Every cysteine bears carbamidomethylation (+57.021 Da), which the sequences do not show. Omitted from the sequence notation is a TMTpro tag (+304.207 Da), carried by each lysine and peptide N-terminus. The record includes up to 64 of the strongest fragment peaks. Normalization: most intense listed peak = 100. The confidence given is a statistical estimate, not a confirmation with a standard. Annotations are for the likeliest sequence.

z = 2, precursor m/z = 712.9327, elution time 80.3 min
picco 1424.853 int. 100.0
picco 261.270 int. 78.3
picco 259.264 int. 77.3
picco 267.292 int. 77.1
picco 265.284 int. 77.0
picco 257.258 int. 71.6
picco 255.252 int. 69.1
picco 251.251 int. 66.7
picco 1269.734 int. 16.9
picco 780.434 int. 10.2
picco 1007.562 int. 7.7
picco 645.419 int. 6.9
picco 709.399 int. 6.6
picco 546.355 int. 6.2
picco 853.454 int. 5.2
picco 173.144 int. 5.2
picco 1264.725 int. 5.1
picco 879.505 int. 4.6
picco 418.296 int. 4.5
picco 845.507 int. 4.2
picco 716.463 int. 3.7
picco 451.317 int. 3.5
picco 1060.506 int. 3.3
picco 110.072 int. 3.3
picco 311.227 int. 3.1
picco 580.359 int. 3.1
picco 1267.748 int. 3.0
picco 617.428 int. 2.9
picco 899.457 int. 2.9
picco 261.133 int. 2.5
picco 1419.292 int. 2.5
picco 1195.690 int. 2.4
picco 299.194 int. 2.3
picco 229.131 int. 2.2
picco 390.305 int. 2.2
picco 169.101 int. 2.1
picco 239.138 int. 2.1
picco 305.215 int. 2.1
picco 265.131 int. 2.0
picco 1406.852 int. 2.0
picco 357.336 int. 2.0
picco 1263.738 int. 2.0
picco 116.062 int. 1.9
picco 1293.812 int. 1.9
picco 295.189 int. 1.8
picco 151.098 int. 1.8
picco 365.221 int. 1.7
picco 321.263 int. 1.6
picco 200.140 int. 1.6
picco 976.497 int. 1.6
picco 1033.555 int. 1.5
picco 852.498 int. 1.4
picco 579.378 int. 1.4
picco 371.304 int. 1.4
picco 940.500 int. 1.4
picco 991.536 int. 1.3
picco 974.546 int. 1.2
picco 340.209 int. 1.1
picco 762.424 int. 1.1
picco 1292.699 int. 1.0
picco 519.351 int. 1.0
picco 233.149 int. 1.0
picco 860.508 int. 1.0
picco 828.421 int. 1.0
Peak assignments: 305.22: whole tag, 390.31: a1, 418.30: b1, 451.32: y1, 546.36: b2, 580.36: y2, 617.43: a3, 645.42: b3, 709.40: y3, 716.46: b4, 762.42: y4-H2O, 780.43: y4, 845.51: b5, 879.51: y5, 974.55: b6, 1007.56: y6, 1424.85: precursor
Candidate: IQVAEEK
Reliability: fairly confident
Not ruled out: none close
Precursor mass error: -1.6 ppm; Intensity explained: 22%; Cleavages seen: 6 of 6; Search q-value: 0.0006; Order taken from the database: none

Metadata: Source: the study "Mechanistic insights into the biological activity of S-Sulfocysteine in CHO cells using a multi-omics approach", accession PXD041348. Species of origin: Cricetulus griseus. Proteins were digested with trypsin. What were the spectra measured on? timsTOF Pro.